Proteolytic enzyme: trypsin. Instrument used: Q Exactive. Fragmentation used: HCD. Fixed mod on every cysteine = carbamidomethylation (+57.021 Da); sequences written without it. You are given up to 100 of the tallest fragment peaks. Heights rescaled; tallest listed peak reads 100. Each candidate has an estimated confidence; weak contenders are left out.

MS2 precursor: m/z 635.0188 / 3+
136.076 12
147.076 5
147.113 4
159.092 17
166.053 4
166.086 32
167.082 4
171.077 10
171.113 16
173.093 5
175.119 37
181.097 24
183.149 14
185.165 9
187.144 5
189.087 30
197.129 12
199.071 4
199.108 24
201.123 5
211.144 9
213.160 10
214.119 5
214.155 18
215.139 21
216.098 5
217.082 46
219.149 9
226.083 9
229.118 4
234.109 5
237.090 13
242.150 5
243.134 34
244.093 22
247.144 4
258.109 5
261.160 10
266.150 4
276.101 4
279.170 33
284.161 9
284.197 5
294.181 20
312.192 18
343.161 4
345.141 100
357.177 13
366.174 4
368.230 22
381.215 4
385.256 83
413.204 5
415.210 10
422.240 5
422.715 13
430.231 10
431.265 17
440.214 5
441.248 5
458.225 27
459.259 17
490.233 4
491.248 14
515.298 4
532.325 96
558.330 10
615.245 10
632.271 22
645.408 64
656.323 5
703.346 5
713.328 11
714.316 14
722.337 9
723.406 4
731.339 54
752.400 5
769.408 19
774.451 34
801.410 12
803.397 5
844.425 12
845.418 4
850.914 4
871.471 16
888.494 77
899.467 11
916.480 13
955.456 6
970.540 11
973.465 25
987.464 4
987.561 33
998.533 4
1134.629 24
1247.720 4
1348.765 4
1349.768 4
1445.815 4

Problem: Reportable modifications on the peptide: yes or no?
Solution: No, none to report.

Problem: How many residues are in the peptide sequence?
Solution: The peptide has 16 residues.

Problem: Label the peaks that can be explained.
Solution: 175.119: y1; 385.256: y3; 532.325: y4; 645.408: y5; 774.451: y6; 888.494: y7; 987.561: y8; 1134.629: y9; 1247.720: y10; 1348.765: y11; 1445.815: y12; 723.406: y12++; 217.082: b2; 345.141: b3; 458.225: b4; 656.323: b6; 769.408: b7; 916.480: b8; 368.230: y3-NH3; 515.298: y4-NH3; 871.471: y7-NH3; 970.540: y8-NH3; 199.071: b2-H2O; 440.214: b4-H2O; 189.087: a2; 430.231: a4; 171.113: int(PT-CO); 181.097: int(PT-H2O); 183.149: int(IP-CO); 187.144: int(TL-CO); 197.129: int(TL-H2O); 199.108: int(PT); 211.144: int(IP); 214.119: int(VN); 214.155: int(QI-CO); 215.139: int(TL); 216.098: int(NE-CO); 219.149: int(FV-CO); 226.083: int(NE-H2O); 242.150: int(QI); 243.134: int(EL); 244.093: int(NE); 247.144: int(FV); 258.109: int(EQ); 261.160: int(LF); 294.181: int(IPT-H2O); 312.192: int(IPT); 343.161: int(VNE); 357.177: int(NEL); 459.259: int(PTLF); 490.233: int(FVNE); 558.330: int(PTLFV); 1349.768: y11 iso1

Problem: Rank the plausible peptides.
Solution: SEQIPTLFVNELFPIR
Confidence: 0.99